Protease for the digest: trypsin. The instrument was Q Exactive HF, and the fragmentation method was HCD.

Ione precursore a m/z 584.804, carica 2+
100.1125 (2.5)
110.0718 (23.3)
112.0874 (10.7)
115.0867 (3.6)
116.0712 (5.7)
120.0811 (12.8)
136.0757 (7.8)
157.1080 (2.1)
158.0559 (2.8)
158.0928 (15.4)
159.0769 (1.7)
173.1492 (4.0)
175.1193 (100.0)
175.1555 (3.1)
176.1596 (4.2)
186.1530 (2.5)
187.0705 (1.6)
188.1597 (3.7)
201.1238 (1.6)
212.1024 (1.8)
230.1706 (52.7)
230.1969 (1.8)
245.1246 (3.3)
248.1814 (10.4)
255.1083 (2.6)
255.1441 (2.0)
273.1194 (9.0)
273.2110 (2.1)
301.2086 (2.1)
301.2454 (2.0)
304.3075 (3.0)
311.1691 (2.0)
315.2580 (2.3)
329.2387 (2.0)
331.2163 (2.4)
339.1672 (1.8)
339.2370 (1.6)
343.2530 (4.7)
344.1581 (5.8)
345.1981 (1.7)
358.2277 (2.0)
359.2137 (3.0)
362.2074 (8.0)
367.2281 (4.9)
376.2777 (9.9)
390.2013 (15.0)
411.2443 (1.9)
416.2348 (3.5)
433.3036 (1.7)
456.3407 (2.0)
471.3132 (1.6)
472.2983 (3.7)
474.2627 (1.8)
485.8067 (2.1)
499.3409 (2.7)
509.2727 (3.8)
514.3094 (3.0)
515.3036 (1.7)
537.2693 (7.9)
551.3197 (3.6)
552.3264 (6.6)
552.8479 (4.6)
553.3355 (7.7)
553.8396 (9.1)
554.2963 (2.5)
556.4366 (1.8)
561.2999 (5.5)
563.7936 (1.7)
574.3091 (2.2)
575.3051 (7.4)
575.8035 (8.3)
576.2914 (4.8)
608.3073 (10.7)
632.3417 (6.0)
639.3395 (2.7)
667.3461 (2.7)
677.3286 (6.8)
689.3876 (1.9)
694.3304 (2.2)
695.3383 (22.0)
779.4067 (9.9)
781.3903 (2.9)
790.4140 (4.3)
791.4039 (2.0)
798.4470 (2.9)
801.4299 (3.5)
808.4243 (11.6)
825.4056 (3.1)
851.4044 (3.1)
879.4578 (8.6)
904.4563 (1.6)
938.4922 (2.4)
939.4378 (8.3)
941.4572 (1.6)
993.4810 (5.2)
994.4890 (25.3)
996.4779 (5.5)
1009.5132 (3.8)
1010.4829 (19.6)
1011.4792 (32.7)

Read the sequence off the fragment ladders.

For the precursor at m/z 584.804 in charge state 2+, the neutral mass is 1167.593 Da.

y series | from C-terminus | start H2O + H+ (19.018):
y1 175.1193: +156.1015 = R
y ion 474.2627: +299.1434 = a gap that could be L/I + W
y ion 561.2999: +87.0372 = S
y ion 632.3417: +71.0418 = A
y ion 779.4067: +147.0650 = F
Delta mass, final y ion to intact peptide (MH+): 389.19 = C(+57.02) with the terminal +229.16

b series, read from the N-terminus, beginning at a proton (1.007):
b1 390.2013: +389.1940 = C(+57.02) with the terminal +229.16
b2 537.2693: +147.0680 = F
b3 608.3073: +71.0380 = A
b4 695.3383: +87.0310 = S
b5 808.4243: +113.0860 = L/I
b6 879.4578: +71.0335 = A
b7 994.4890: +115.0312 = D
The gap from the last b ion to the whole peptide (MH+, less water) is 156.10, which corresponds to R

The sequence assigned to this spectrum is [+229.1629]-C[+57.0215]FASLADR, and its computed mass is 1167.591 Da. The ladders do not distinguish L from I.

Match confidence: confident
Peak identities: 175.1193 y1 | 474.2627 y4 | 561.2999 y5 | 632.3417 y6 | 779.4067 y7 | 390.2013 b1 | 537.2693 b2 | 608.3073 b3 | 695.3383 b4 | 808.4243 b5 | 879.4578 b6 | 994.4890 b7 | 157.1080 y1-18 | 158.0928 y1-17 | 273.1194 y2-17 | 344.1581 y3-17 | 677.3286 b4-18 | 790.4140 b5-18 | 362.2074 a1 | 509.2727 a2 | 667.3461 a4 | 575.8035 precursor-18^2 | 576.2914 precursor-17^2 | 159.0769 internal AS | 187.0705 internal AD | 201.1238 internal SL | 112.0874 imm(R-17) | 120.0811 imm(F) | 230.1706 whole tag